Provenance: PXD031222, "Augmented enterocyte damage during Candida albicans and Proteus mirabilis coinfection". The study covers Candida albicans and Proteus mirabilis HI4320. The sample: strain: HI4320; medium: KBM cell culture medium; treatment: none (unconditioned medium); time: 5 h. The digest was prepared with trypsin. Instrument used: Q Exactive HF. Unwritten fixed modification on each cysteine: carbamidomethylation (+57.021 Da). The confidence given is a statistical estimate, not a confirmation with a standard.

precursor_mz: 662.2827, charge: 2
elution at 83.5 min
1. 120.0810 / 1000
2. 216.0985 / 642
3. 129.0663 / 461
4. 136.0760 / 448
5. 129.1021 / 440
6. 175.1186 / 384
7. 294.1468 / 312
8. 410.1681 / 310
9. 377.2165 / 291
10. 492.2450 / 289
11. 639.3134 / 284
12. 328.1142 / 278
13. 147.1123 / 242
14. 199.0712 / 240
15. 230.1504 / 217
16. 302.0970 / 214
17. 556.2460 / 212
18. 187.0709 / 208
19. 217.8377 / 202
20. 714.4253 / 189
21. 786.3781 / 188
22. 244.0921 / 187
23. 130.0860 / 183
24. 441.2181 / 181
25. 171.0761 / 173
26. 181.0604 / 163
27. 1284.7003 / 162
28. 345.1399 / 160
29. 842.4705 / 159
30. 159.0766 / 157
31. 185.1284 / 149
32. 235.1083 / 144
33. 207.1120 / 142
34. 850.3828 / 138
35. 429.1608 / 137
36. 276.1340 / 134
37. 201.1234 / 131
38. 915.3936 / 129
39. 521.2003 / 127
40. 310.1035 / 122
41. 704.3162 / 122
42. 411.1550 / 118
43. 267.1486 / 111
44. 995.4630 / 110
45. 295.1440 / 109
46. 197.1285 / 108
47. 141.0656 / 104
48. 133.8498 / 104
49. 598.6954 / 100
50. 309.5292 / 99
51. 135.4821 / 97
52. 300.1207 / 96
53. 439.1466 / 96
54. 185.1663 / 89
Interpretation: TNEEFFDFM(ox)K
Confidence in the match: secure, 99%
Formula: C60H82N12O20S
Cleavages seen: 7 of 9
Protein match: Transcription termination factor Rho (rho, B4F1V5)
Neutral mass: 1322.551 Da
Labelled peaks: 120.0810 F immonium | 129.1021 y1-H2O | 130.0860 y1-NH3 | 147.1123 y1 | 199.0712 b2-NH3 | 216.0985 b2 | 230.1504 y2-CH4SO | 294.1468 y2 | 328.1142 b3-NH3 | 345.1399 b3 | 377.2165 y3-CH4SO | 441.2181 y3 | 492.2450 y4-CH4SO | 556.2460 y4 | 639.3134 y5-CH4SO | 850.3828 y6